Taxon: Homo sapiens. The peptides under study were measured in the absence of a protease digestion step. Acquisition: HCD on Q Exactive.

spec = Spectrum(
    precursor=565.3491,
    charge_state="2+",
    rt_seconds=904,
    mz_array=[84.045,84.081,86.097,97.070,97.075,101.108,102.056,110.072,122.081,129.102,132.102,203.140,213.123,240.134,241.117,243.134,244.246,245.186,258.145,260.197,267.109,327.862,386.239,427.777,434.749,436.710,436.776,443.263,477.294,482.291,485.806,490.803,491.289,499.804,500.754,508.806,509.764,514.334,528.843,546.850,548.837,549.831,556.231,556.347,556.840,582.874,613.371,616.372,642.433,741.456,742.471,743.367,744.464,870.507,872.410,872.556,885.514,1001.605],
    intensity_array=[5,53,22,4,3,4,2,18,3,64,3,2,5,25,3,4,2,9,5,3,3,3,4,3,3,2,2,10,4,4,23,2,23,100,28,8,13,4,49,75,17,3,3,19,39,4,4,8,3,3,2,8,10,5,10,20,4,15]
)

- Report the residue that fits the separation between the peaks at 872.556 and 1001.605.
  A residue mass of 129.043, that of glutamate (E), matches the observed gap of 129.049.

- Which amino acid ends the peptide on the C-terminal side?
  It is leucine or isoleucine (L/I).

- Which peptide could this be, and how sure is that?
  KEKKKNELL
Est. probability: 99%

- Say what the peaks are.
  132.10 y1; 245.19 y2; 616.37 y5; 744.46 y6; 872.56 y7; 436.78 y7++; 1001.61 y8; 258.15 b2; 386.24 b3; 514.33 b4; 642.43 b5; 885.51 b7; 443.26 b7++; 499.80 b8++; 427.78 y7-H2O++; 240.13 b2-H2O; 241.12 b2-NH3; 434.75 b7-NH3++; 490.80 b8-H2O++; 491.29 b8-NH3++; 101.11 a1; 556.35 precursor-H2O++; 556.84 precursor-NH3++; 243.13 int EL; 84.05 imm E-H2O; 84.08 imm K-NH3; 86.10 imm L/I; 102.06 imm E

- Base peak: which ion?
  The ion observed at m/z 499.804 is b8++. It represents the first 8 residues (KEKKKNEL), charge 2+.

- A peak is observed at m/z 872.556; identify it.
  m/z 872.556 represents y7, namely the last 7 residues (KKKNELL), charge 1+.

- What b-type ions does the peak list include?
  b2, b3, b4, b5, b7 and b8.